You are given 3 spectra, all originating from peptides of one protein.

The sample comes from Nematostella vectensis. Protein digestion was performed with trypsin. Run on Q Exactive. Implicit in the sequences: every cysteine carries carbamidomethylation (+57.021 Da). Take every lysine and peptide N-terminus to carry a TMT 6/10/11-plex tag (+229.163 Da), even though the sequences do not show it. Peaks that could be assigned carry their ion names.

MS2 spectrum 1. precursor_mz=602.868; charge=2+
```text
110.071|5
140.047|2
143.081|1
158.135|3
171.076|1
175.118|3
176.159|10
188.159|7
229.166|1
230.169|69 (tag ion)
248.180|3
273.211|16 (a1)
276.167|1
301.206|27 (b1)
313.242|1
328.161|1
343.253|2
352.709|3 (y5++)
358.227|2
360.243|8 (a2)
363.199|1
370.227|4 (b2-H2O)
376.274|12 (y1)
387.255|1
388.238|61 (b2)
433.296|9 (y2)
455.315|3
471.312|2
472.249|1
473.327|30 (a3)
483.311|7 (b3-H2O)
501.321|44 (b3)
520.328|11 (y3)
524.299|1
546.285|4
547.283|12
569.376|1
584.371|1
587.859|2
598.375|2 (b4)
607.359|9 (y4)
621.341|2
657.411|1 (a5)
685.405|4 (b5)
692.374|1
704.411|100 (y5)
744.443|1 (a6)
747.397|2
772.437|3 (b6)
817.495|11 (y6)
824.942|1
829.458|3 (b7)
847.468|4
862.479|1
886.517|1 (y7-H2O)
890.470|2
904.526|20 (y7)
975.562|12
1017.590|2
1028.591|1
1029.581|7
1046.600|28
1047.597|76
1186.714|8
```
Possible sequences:
1. ASLPSSGK - 99%

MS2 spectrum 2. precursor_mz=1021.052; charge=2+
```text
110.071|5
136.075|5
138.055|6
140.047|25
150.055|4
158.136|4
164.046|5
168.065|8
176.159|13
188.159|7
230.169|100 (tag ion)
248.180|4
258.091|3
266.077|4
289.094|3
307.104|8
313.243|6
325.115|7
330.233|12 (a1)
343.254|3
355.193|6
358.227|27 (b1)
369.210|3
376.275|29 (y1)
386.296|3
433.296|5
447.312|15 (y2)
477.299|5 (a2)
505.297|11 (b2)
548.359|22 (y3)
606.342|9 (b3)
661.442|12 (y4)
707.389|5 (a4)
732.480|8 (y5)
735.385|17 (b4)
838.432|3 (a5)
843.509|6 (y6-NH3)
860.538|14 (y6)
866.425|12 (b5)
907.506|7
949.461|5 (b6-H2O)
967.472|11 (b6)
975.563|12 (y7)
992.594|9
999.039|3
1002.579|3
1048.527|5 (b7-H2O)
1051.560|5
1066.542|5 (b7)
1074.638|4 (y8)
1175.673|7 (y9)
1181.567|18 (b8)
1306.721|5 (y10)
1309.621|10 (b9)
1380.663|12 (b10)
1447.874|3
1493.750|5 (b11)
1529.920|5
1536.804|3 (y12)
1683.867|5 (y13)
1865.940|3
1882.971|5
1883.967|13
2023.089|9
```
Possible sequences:
1. QFTEMTVDQAITAK - 99%

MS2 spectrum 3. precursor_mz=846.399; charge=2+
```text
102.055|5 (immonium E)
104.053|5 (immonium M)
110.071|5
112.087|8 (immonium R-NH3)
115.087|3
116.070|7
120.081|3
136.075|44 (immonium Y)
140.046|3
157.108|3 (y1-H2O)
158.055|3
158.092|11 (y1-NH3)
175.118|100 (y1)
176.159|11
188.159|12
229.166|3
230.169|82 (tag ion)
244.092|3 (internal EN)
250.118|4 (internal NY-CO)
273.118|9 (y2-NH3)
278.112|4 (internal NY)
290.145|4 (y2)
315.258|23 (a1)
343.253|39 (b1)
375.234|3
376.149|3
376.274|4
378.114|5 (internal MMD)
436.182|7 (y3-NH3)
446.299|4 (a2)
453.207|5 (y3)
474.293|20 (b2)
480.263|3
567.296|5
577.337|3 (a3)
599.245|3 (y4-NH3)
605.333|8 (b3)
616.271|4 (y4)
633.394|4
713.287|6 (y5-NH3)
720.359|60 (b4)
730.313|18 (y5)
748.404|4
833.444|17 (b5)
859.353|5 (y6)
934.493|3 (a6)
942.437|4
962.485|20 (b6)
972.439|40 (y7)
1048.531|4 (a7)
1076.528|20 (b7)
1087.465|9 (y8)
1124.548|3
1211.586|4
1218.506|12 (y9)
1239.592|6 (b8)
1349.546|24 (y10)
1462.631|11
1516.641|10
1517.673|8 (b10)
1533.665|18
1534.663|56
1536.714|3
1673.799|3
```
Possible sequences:
1. LMMDIENYYDR - 99%

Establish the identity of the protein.
Tudor domain-containing protein (NEMVEDRAFT_v1g245679, A7SJJ0).